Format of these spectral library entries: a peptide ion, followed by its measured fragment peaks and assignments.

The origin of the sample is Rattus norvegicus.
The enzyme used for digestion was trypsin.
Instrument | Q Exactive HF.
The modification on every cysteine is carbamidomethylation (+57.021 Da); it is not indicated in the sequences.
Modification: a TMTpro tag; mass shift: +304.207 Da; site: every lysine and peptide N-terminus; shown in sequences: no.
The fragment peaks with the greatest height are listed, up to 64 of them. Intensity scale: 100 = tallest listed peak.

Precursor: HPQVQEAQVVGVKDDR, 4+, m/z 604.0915
	mass = 110.071 | rel = 5 | assignment = immonium H
	mass = 115.086 | rel = 14
	mass = 175.119 | rel = 17 | assignment = y1
	mass = 198.124 | rel = 8 | assignment = int. PQ-28
	mass = 200.103 | rel = 3 | assignment = int. AQ
	mass = 200.139 | rel = 3 | assignment = int. QV-28
	mass = 207.643 | rel = 6
	mass = 221.640 | rel = 5 | assignment = b1^2
	mass = 226.118 | rel = 31 | assignment = int. PQ
	mass = 228.134 | rel = 5 | assignment = int. QV
	mass = 230.170 | rel = 3
	mass = 290.146 | rel = 26 | assignment = y2
	mass = 305.214 | rel = 8 | assignment = whole tag
	mass = 325.187 | rel = 9 | assignment = b3-18^2
	mass = 329.145 | rel = 5 | assignment = int. QEA
	mass = 414.278 | rel = 37 | assignment = a1
	mass = 441.270 | rel = 3
	mass = 442.273 | rel = 100 | assignment = b1
	mass = 453.245 | rel = 4 | assignment = int. PQVQ
	mass = 539.326 | rel = 7 | assignment = b2
	mass = 556.352 | rel = 26
	mass = 639.390 | rel = 28 | assignment = a3
	mass = 651.871 | rel = 4 | assignment = y9-17^2
	mass = 667.384 | rel = 57 | assignment = b3
	mass = 704.426 | rel = 5 | assignment = int. GVKD
	mass = 738.458 | rel = 9 | assignment = a4
	mass = 766.453 | rel = 21 | assignment = b4
	mass = 803.494 | rel = 4
	mass = 819.452 | rel = 4
	mass = 866.516 | rel = 3 | assignment = a5
	mass = 894.511 | rel = 13 | assignment = b5
	mass = 932.497 | rel = 3
	mass = 976.539 | rel = 3 | assignment = y6-17
	mass = 993.563 | rel = 26 | assignment = y6
	mass = 1023.554 | rel = 16 | assignment = b6
	mass = 1033.576 | rel = 5
	mass = 1092.633 | rel = 26 | assignment = y7
	mass = 1094.590 | rel = 12 | assignment = b7
	mass = 1111.618 | rel = 4
	mass = 1161.633 | rel = 5
	mass = 1191.702 | rel = 21 | assignment = y8
	mass = 1222.650 | rel = 10 | assignment = b8
	mass = 1229.663 | rel = 4
	mass = 1232.670 | rel = 11
	mass = 1319.760 | rel = 16 | assignment = y9
	mass = 1359.705 | rel = 14
	mass = 1390.798 | rel = 33 | assignment = y10
	mass = 1472.749 | rel = 8
	mass = 1487.764 | rel = 15
	mass = 1501.827 | rel = 5 | assignment = y11-18
	mass = 1519.840 | rel = 35 | assignment = y11
	mass = 1586.833 | rel = 15
	mass = 1630.873 | rel = 22 | assignment = y12-17
	mass = 1647.897 | rel = 36 | assignment = y12
	mass = 1711.928 | rel = 4
	mass = 1746.965 | rel = 39 | assignment = y13
	mass = 1777.909 | rel = 3
	mass = 1857.998 | rel = 9 | assignment = y14-17
	mass = 1875.025 | rel = 7 | assignment = y14
	mass = 1937.036 | rel = 7
	mass = 1955.052 | rel = 10 | assignment = y15-17
	mass = 1972.077 | rel = 17 | assignment = y15
	mass = 2254.213 | rel = 4
	mass = 2413.344 | rel = 5 | assignment = parent
Conf.: 99%

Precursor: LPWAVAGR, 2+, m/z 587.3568
	mass = 112.087 | rel = 2 | assignment = immonium R-17
	mass = 120.081 | rel = 3
	mass = 158.092 | rel = 3 | assignment = y1-17
	mass = 175.119 | rel = 7 | assignment = y1
	mass = 215.114 | rel = 2 | assignment = y2-17
	mass = 230.170 | rel = 2
	mass = 232.140 | rel = 1 | assignment = y2
	mass = 233.180 | rel = 1
	mass = 256.144 | rel = 2
	mass = 284.139 | rel = 5
	mass = 286.151 | rel = 3 | assignment = y3-17
	mass = 303.177 | rel = 2 | assignment = y3
	mass = 304.230 | rel = 1
	mass = 305.214 | rel = 6 | assignment = whole tag
	mass = 355.176 | rel = 10 | assignment = int. PWA
	mass = 386.737 | rel = 1
	mass = 390.303 | rel = 8 | assignment = a1
	mass = 402.245 | rel = 2 | assignment = y4
	mass = 418.298 | rel = 18 | assignment = b1
	mass = 426.250 | rel = 2
	mass = 451.319 | rel = 1
	mass = 454.244 | rel = 6 | assignment = int. PWAV
	mass = 473.283 | rel = 2 | assignment = y5
	mass = 497.286 | rel = 1
	mass = 507.292 | rel = 2
	mass = 525.281 | rel = 3 | assignment = int. PWAVA
	mass = 611.352 | rel = 1
	mass = 643.409 | rel = 2
	mass = 654.359 | rel = 1
	mass = 659.362 | rel = 2 | assignment = y6
	mass = 696.382 | rel = 2
	mass = 701.430 | rel = 5 | assignment = b3
	mass = 739.388 | rel = 7 | assignment = y7-17
	mass = 756.414 | rel = 33 | assignment = y7
	mass = 772.467 | rel = 10 | assignment = b4
	mass = 869.498 | rel = 2
	mass = 871.535 | rel = 2 | assignment = b5
	mass = 941.534 | rel = 3
	mass = 944.542 | rel = 3
	mass = 995.544 | rel = 3
	mass = 996.545 | rel = 3
	mass = 998.551 | rel = 9
	mass = 1012.567 | rel = 63
	mass = 1016.580 | rel = 100
	mass = 1042.569 | rel = 12
	mass = 1173.705 | rel = 48 | assignment = parent
Conf.: 99%

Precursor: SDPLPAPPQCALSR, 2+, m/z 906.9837
	mass = 110.071 | rel = 1
	mass = 138.055 | rel = 2
	mass = 175.119 | rel = 3 | assignment = y1
	mass = 230.170 | rel = 3
	mass = 233.180 | rel = 2
	mass = 305.214 | rel = 3 | assignment = whole tag
	mass = 323.225 | rel = 3
	mass = 392.246 | rel = 5 | assignment = b1
	mass = 435.288 | rel = 1
	mass = 446.272 | rel = 1 | assignment = y4
	mass = 451.320 | rel = 1
	mass = 489.262 | rel = 2 | assignment = b2-18
	mass = 507.273 | rel = 40 | assignment = b2
	mass = 554.239 | rel = 1 | assignment = int. PPQCA
	mass = 604.326 | rel = 3 | assignment = b3
	mass = 606.303 | rel = 1 | assignment = y5
	mass = 667.324 | rel = 2 | assignment = int. PPQCAL
	mass = 689.416 | rel = 7 | assignment = a4
	mass = 717.410 | rel = 16 | assignment = b4
	mass = 754.356 | rel = 1
	mass = 772.367 | rel = 1
	mass = 814.391 | rel = 1 | assignment = y7-17
	mass = 814.459 | rel = 1 | assignment = b5
	mass = 831.414 | rel = 3 | assignment = y7
	mass = 857.505 | rel = 3 | assignment = a6
	mass = 868.433 | rel = 2
	mass = 885.501 | rel = 12 | assignment = b6
	mass = 911.440 | rel = 10 | assignment = y8-17
	mass = 928.466 | rel = 12 | assignment = y8
	mass = 999.503 | rel = 3 | assignment = y9
	mass = 1079.532 | rel = 3 | assignment = y10-17
	mass = 1096.557 | rel = 38 | assignment = y10
	mass = 1209.640 | rel = 3 | assignment = y11
	mass = 1215.686 | rel = 1
	mass = 1288.679 | rel = 2 | assignment = y12-18
	mass = 1290.671 | rel = 2
	mass = 1306.694 | rel = 100 | assignment = y12
	mass = 1404.702 | rel = 1 | assignment = y13-17
	mass = 1422.724 | rel = 4
	mass = 1509.757 | rel = 2
	mass = 1581.789 | rel = 2
	mass = 1584.796 | rel = 1
	mass = 1635.801 | rel = 4
	mass = 1638.814 | rel = 5
	mass = 1652.824 | rel = 35
	mass = 1656.837 | rel = 26
	mass = 1681.822 | rel = 2
	mass = 1684.828 | rel = 1
	mass = 1795.950 | rel = 3
	mass = 1813.961 | rel = 67
Conf.: 99%

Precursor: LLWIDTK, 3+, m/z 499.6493
	mass = 144.065 | rel = 3
	mass = 159.092 | rel = 58 | assignment = immonium W
	mass = 169.076 | rel = 1
	mass = 170.060 | rel = 2
	mass = 183.113 | rel = 1
	mass = 187.086 | rel = 13
	mass = 189.087 | rel = 3 | assignment = int. DT-28
	mass = 201.123 | rel = 2 | assignment = int. ID-28
	mass = 217.082 | rel = 2 | assignment = int. DT
	mass = 229.118 | rel = 4 | assignment = int. ID
	mass = 230.170 | rel = 4
	mass = 232.177 | rel = 1
	mass = 233.180 | rel = 3
	mass = 255.149 | rel = 2
	mass = 300.171 | rel = 2 | assignment = int. LW
	mass = 302.193 | rel = 1
	mass = 305.214 | rel = 9 | assignment = whole tag
	mass = 388.288 | rel = 3
	mass = 390.303 | rel = 10 | assignment = a1
	mass = 398.171 | rel = 2
	mass = 417.295 | rel = 2
	mass = 418.298 | rel = 53 | assignment = b1
	mass = 450.317 | rel = 2
	mass = 451.320 | rel = 31 | assignment = y1
	mass = 477.299 | rel = 1
	mass = 503.387 | rel = 7 | assignment = a2
	mass = 530.378 | rel = 4
	mass = 531.382 | rel = 100 | assignment = b2
	mass = 534.357 | rel = 3 | assignment = y2-18
	mass = 543.344 | rel = 4
	mass = 551.365 | rel = 1
	mass = 552.367 | rel = 32 | assignment = y2
	mass = 562.352 | rel = 4
	mass = 588.404 | rel = 7
	mass = 600.404 | rel = 4
	mass = 649.384 | rel = 21 | assignment = y3-18
	mass = 666.391 | rel = 2
	mass = 667.394 | rel = 47 | assignment = y3
	mass = 673.469 | rel = 6
	mass = 689.467 | rel = 20 | assignment = a3
	mass = 701.488 | rel = 3
	mass = 716.459 | rel = 2
	mass = 717.461 | rel = 51 | assignment = b3
	mass = 723.450 | rel = 1
	mass = 762.468 | rel = 4 | assignment = y4-18
	mass = 780.478 | rel = 6 | assignment = y4
	mass = 830.545 | rel = 2 | assignment = b4
	mass = 945.571 | rel = 3 | assignment = b5
Conf.: 99%

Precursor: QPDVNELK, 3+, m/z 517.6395
	mass = 110.071 | rel = 53
	mass = 120.081 | rel = 11
	mass = 136.076 | rel = 6
	mass = 155.118 | rel = 5
	mass = 173.128 | rel = 8
	mass = 175.119 | rel = 12
	mass = 213.087 | rel = 7
	mass = 230.170 | rel = 13
	mass = 232.177 | rel = 5
	mass = 233.180 | rel = 8
	mass = 245.077 | rel = 7
	mass = 304.162 | rel = 7
	mass = 305.214 | rel = 45 | assignment = whole tag
	mass = 312.155 | rel = 4 | assignment = int. PDV
	mass = 322.688 | rel = 6
	mass = 323.225 | rel = 20
	mass = 388.288 | rel = 26
	mass = 404.281 | rel = 16
	mass = 419.257 | rel = 25
	mass = 420.241 | rel = 5
	mass = 433.273 | rel = 30 | assignment = b1
	mass = 434.256 | rel = 19
	mass = 440.283 | rel = 9
	mass = 450.317 | rel = 4
	mass = 451.320 | rel = 100 | assignment = y1
	mass = 461.302 | rel = 19
	mass = 490.294 | rel = 53
	mass = 533.333 | rel = 6
	mass = 550.388 | rel = 4
	mass = 561.331 | rel = 59
	mass = 564.404 | rel = 20 | assignment = y2
	mass = 571.316 | rel = 10
	mass = 581.325 | rel = 5
	mass = 618.352 | rel = 9
	mass = 628.338 | rel = 15
	mass = 634.387 | rel = 8
	mass = 644.369 | rel = 37
	mass = 645.352 | rel = 27 | assignment = b3
	mass = 662.379 | rel = 56
	mass = 675.436 | rel = 19 | assignment = y3-18
	mass = 693.446 | rel = 6 | assignment = y3
	mass = 715.442 | rel = 43
	mass = 743.439 | rel = 4
	mass = 744.420 | rel = 7 | assignment = b4
	mass = 761.448 | rel = 4
	mass = 790.464 | rel = 13 | assignment = y4-17
	mass = 835.587 | rel = 10
	mass = 858.463 | rel = 27 | assignment = b5
	mass = 876.471 | rel = 9
	mass = 959.511 | rel = 5 | assignment = a6
	mass = 987.507 | rel = 17 | assignment = b6
	mass = 1005.515 | rel = 6
	mass = 1063.692 | rel = 16
	mass = 1201.754 | rel = 5
	mass = 1229.713 | rel = 11
	mass = 1233.724 | rel = 12
	mass = 1258.774 | rel = 6
	mass = 1389.692 | rel = 38
	mass = 1391.852 | rel = 25
	mass = 1393.706 | rel = 27
	mass = 1420.695 | rel = 6
	mass = 1549.828 | rel = 19
	mass = 1549.970 | rel = 6
	mass = 1614.940 | rel = 6
Conf.: 99%